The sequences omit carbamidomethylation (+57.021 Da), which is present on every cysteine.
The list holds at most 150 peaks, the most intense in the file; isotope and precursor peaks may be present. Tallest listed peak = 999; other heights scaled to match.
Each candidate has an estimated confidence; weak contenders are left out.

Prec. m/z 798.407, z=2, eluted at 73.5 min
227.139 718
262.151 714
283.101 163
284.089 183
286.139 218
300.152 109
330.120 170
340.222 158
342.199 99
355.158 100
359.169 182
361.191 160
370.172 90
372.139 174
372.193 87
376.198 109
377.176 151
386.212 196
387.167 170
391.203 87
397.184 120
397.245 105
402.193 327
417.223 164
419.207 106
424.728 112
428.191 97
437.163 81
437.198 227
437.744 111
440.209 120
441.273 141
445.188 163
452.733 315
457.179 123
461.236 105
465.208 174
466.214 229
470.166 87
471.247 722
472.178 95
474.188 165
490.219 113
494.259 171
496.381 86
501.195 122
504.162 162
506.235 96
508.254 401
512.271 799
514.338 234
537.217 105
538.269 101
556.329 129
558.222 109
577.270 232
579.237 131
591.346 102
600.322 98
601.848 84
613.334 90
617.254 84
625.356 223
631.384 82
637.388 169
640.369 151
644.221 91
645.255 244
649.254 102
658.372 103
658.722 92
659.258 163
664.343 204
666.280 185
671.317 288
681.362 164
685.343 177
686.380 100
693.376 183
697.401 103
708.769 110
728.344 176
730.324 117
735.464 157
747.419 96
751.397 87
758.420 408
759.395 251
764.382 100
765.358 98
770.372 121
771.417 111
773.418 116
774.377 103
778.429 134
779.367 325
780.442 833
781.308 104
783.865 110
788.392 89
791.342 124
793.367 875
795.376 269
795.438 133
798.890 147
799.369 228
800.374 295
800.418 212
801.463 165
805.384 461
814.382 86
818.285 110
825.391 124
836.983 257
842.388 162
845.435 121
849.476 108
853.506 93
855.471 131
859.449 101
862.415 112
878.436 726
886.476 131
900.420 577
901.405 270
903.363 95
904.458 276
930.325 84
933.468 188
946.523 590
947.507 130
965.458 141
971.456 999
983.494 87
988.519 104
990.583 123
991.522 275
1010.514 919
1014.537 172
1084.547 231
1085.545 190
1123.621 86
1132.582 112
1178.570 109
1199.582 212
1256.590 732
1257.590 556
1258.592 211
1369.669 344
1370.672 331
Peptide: (+42.01)-LAIGDLATQYFADR - fairly confident
Calculated monoisotopic mass: 1594.7991 Da
Taxon: Arabidopsis thaliana
Observed mass: 1594.799 Da
Interpreted peaks:
227.139 b2
286.139 int IGD
340.222 b3
397.245 b4
494.259 b5-H2O
508.254 y4
512.271 b5
625.356 b6
671.317 y5
685.343 y12++
900.420 y7
971.456 y8
1084.547 y9
1085.545 y9 M+1
1199.582 y10
1256.590 y11
1257.590 y11 M+1
1258.592 y11 M+2
1369.669 y12
1370.672 y12 M+1

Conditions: Organism(s): Arabidopsis thaliana. Proteins were digested with trypsin. Acquired on maXis.